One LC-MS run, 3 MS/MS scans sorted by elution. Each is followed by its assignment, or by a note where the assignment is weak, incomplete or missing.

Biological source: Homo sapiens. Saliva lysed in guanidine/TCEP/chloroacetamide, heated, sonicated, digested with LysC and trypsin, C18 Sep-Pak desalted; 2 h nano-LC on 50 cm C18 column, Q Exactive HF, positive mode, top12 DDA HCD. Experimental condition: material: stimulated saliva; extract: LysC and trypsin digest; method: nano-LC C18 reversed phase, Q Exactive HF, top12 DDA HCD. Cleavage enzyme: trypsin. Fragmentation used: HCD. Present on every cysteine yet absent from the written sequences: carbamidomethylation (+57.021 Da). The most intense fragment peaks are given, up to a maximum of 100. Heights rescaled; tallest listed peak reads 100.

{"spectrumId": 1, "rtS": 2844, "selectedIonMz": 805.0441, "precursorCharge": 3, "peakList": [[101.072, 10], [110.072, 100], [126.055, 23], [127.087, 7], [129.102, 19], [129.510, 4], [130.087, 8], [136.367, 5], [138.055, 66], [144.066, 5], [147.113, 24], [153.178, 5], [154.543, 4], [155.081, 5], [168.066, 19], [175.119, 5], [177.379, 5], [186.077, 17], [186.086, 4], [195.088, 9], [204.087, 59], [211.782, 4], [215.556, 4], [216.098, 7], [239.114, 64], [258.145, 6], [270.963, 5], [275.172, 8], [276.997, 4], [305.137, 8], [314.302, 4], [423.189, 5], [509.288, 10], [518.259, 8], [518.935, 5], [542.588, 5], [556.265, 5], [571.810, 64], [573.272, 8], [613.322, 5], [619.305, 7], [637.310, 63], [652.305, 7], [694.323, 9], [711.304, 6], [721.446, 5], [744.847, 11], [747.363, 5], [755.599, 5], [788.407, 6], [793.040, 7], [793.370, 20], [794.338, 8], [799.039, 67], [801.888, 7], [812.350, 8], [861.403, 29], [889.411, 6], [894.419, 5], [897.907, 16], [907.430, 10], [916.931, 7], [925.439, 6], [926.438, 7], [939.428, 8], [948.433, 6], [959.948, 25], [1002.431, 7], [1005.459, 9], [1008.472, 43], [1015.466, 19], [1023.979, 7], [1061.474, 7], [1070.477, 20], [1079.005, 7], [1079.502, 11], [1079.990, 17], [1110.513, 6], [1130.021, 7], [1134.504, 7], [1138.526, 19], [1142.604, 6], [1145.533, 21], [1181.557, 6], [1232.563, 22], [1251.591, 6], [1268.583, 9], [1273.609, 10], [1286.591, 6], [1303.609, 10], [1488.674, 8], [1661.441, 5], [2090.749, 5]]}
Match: HTQQSETLGQASHFNQTNQ[+0.9840]QK [medium]; HTQQSETLGQASHFNQTN[+0.9840]QQK [very low]; HTQQSETLGQASHFNQTNQQ[+0.9840]K [very low]
The doubt is over which residue is modified.
Source protein: Repetin (RPTN, Q6XPR3)
Ions assigned for the leading candidate: [(110.072, "immonium H"), (799.039, "parent-H2O(3+)"), (239.114, "b(2)"), (1008.472, "y(8)"), (861.403, "y(7)"), (959.948, "y(17)(2+)"), (147.113, "y(1)"), (1232.563, "y(10)"), (1145.533, "y(9)"), (1138.526, "y(20)(2+)"), (129.102, "y(1)-H2O"), (1015.466, "y(18)-NH3(2+)"), (897.907, "b(16)(2+)"), (744.847, "y(13)(2+)"), (1079.502, "y(19)-NH3(2+)"), (101.072, "immonium Q"), (907.430, "b(8)-H2O"), (1303.609, "y(11)"), (1005.459, "b(18)(2+)"), (1268.583, "b(12)"), (694.323, "b(13)-H2O(2+)"), (573.272, "y(9)(2+)"), (794.338, "b(7)-H2O"), (939.428, "b(17)-H2O(2+)"), (1488.674, "y(13)"), (130.087, "y(1)-NH3"), (275.172, "y(2)"), (812.350, "b(7)"), (518.259, "y(4)"), (619.305, "y(5)"), (1130.021, "y(20)-NH3(2+)"), (1061.474, "b(19)-NH3(2+)"), (652.305, "y(11)(2+)"), (216.098, "internal-QS"), (926.438, "b(8) iso1"), (1023.979, "y(18)(2+)"), (1079.005, "y(19)-H2O(2+)"), (1181.557, "b(11)"), (1110.513, "b(10)"), (925.439, "b(8)"), (1286.591, "y(11)-NH3"), (711.304, "b(6)"), (889.411, "b(16)-NH3(2+)"), (948.433, "b(17)(2+)"), (258.145, "y(2)-NH3"), (747.363, "y(6)"), (186.086, "internal-GQ")]

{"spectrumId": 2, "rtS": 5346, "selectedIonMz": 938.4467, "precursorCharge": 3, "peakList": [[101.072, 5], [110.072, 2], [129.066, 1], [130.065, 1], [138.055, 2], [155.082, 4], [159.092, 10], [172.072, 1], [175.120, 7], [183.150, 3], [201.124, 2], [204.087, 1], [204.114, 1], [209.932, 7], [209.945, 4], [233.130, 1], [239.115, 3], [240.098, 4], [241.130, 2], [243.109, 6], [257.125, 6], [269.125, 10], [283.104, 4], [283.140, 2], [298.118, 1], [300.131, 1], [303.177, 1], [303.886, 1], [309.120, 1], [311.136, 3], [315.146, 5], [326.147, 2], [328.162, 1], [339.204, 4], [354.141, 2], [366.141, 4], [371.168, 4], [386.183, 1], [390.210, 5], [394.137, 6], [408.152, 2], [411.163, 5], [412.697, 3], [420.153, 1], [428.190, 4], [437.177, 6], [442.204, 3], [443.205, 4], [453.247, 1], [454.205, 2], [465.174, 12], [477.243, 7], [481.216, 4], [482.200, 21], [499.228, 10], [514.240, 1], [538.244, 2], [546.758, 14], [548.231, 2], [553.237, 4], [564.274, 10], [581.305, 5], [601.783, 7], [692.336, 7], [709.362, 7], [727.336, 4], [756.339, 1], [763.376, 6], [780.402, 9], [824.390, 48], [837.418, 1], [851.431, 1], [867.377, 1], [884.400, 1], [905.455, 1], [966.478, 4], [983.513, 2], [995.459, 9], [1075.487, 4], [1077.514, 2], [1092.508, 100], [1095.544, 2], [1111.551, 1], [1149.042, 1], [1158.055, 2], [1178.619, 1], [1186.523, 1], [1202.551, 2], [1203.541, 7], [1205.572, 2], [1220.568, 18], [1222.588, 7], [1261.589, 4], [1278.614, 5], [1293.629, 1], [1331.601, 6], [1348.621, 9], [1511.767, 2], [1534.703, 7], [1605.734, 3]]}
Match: GNQGAAPIQNQQAWQQPGNPYSSSQR isolated at M+1 [fairly high]
Cleavages seen: 19 of 25
Source protein: Cysteine-rich tail protein 1 (CYSRT1, A8MQ03)
Ions assigned: [(1092.508, "y(10)"), (824.390, "y(7)"), (482.200, "b(6)-NH3"), (1220.568, "y(11)"), (546.758, "y(10)(2+)"), (159.092, "immonium W"), (564.274, "y(5)"), (269.125, "internal-PGN"), (499.228, "b(6)"), (995.459, "y(9)"), (1348.621, "y(12)"), (175.120, "y(1)"), (709.362, "b(8)"), (477.243, "y(4)"), (692.336, "b(8)-NH3"), (1534.703, "y(13)"), (601.783, "y(11)-H2O(2+)"), (1203.541, "y(11)-NH3"), (257.125, "internal-QQ"), (243.109, "internal-NQ"), (1331.601, "y(12)-NH3"), (411.163, "b(5)-NH3"), (390.210, "y(3)"), (1278.614, "b(13)"), (315.146, "internal-WQ"), (581.305, "internal-PIQNQ"), (101.072, "immonium Q"), (428.190, "b(5)"), (371.168, "internal-QNQ"), (481.216, "b(6)-H2O"), (155.082, "internal-PG"), (727.336, "y(6)"), (1075.487, "y(10)-NH3"), (443.205, "internal-WQQ"), (339.204, "internal-PIQ"), (1261.589, "b(13)-NH3"), (283.104, "b(3)-NH3"), (1605.734, "y(14)"), (412.697, "y(7)(2+)"), (442.204, "internal-NQQA"), (538.244, "y(10)-NH3(2+)"), (1202.551, "y(11)-H2O"), (283.140, "internal-QPG"), (300.131, "b(3)"), (1149.042, "y(20)-NH3(2+)"), (129.066, "internal-GA"), (837.418, "b(9)"), (172.072, "b(2)"), (386.183, "internal-QAW"), (303.177, "y(2)"), (514.240, "internal-QQAW"), (328.162, "internal-QQA"), (453.247, "internal-PIQN")]

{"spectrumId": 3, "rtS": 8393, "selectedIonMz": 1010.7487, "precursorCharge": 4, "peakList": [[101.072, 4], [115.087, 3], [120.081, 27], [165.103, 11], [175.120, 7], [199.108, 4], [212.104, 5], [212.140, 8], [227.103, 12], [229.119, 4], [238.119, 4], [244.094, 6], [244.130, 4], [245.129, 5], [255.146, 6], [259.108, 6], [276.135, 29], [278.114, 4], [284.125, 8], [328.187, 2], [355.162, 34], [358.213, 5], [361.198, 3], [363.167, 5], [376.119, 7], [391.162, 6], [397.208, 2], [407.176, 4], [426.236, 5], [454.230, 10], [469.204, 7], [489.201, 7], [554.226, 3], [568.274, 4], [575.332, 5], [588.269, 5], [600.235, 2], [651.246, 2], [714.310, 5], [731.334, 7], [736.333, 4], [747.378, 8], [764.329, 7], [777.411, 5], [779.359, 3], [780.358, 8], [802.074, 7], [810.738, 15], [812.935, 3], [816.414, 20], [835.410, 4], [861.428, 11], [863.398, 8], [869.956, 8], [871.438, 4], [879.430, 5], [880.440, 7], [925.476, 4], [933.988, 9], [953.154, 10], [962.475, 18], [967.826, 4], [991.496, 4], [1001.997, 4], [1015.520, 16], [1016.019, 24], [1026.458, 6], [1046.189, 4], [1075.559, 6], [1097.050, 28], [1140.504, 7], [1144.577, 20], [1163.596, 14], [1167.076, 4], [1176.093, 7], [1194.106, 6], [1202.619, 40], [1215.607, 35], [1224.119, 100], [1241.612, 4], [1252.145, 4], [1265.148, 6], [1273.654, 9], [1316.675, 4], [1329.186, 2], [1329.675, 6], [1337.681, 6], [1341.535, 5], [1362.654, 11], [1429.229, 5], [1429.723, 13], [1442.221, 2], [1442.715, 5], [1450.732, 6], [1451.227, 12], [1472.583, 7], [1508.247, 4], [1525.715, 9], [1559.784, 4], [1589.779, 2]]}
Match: FQMEDLVYNPEQVPR[+0.9840]YYQNAYLHLRPFYSTTR [low]; FQMEDLVYNPEQVPRYYQ[+0.9840]NAYLHLRPFYSTTR [very low]; FQMEDLVYNPEQVPRYYQNAYLHLRPFYSTTR isolated at M+1 [very low]; FQMEDLVYNPEQ[+0.9840]VPRYYQNAYLHLRPFYSTTR [very low]
Source protein: Alpha-2-macroglobulin-like protein 1 (A2ML1, A8K2U0)
Ions assigned for the leading candidate: [(1224.119, "y(19)(2+)"), (1215.607, "y(19)-NH3(2+)"), (355.162, "internal-PEQ"), (276.135, "b(2)"), (1097.050, "y(17)(2+)"), (120.081, "immonium F"), (1016.019, "y(16)(2+) iso1"), (816.414, "y(19)(3+)"), (1015.520, "y(16)(2+)"), (1451.227, "y(23)(2+) iso1"), (227.103, "internal-PE"), (454.230, "internal-PEQV"), (1273.654, "y(20)(2+)"), (933.988, "y(15)(2+)"), (863.398, "b(7)"), (869.956, "y(14)(2+)"), (175.120, "y(1)"), (1140.504, "b(9)"), (469.204, "internal-NPEQ"), (376.119, "internal-MED"), (489.201, "internal-MEDL"), (764.329, "b(6)"), (1450.732, "y(23)(2+)"), (1265.148, "y(20)-NH3(2+)"), (259.108, "b(2)-NH3"), (1337.681, "y(21)(2+)"), (255.146, "internal-PR[+0.9840]"), (1026.458, "b(8)"), (212.104, "internal-NP"), (245.129, "internal-PF"), (1442.715, "y(23)-NH3(2+) iso1"), (777.411, "y(12)(2+)"), (278.114, "internal-YN"), (871.438, "y(7)"), (101.072, "immonium Q"), (736.333, "a(6)"), (1167.076, "y(18)-NH3(2+)"), (407.176, "b(3)"), (199.108, "internal-PE-CO"), (229.119, "internal-DL"), (925.476, "y(15)-NH3(2+)"), (812.935, "y(13)(2+)"), (328.187, "internal-DLV"), (1442.221, "y(23)-NH3(2+)"), (651.246, "b(5)")]